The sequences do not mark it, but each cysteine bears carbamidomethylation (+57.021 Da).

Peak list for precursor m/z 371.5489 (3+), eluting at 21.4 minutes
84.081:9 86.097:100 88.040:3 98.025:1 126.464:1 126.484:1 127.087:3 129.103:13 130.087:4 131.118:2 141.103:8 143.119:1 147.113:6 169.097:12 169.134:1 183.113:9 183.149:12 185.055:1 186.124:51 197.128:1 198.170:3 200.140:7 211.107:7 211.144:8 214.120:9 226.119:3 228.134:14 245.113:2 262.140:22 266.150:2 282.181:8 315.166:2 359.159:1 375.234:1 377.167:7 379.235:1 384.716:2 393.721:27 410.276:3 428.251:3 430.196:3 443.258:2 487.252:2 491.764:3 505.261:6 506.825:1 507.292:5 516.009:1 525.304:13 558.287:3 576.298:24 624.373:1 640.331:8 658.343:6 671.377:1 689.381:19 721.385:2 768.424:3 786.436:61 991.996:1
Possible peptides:
  LNVPLAKDDK [secure]
Elemental formula: C49H85N13O16
Precursor mass error: +1.0 ppm
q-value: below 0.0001
Source protein: Heme peroxidase (SMACR_08010, A0A8S8ZUB8)
Protein positions: 197-206
Species: Sordaria macrospora
Residues whose order the peaks leave open: L1-N2
Identified fragments: 84.081 is immonium K-NH3; 86.097 is immonium L/I; 88.040 is immonium D; 129.103 is y(1)-H2O; 130.087 is y(1)-NH3; 147.113 is y(1); 169.134 is internal VP-CO; 183.149 is internal PL-CO; 186.124 is internal NV-CO; 197.128 is internal VP; 200.140 is a(2); 211.107 is b(2)-NH3; 211.144 is internal PL; 214.120 is internal NV; 228.134 is b(2); 245.113 is y(2)-NH3; 262.140 is y(2); 282.181 is internal PLA; 315.166 is internal AKD; 359.159 is y(3)-H2O; 377.167 is y(3); 384.716 is y(7)-H2O(2+); 393.721 is y(7)(2+); 410.276 is internal PLAK; 428.251 is internal LAKD; 430.196 is internal AKDD; 443.258 is y(8)(2+); 487.252 is y(4)-H2O; 491.764 is y(9)-NH3(2+); 505.261 is y(4); 525.304 is internal PLAKD; 558.287 is y(5)-H2O; 576.298 is y(5); 640.331 is internal PLAKDD; 671.377 is y(6)-H2O; 689.381 is y(6); 768.424 is y(7)-H2O; 786.436 is y(7)

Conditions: The sample was obtained from Sordaria macrospora. Sample details: strain: R19027 (wild type); genotype: wild type; genome: PRJNA391581; material: mycelium; time: 7 days; medium: BMM liquid medium; method: trypsin digestion, pH 8. The proteins had been digested by trypsin.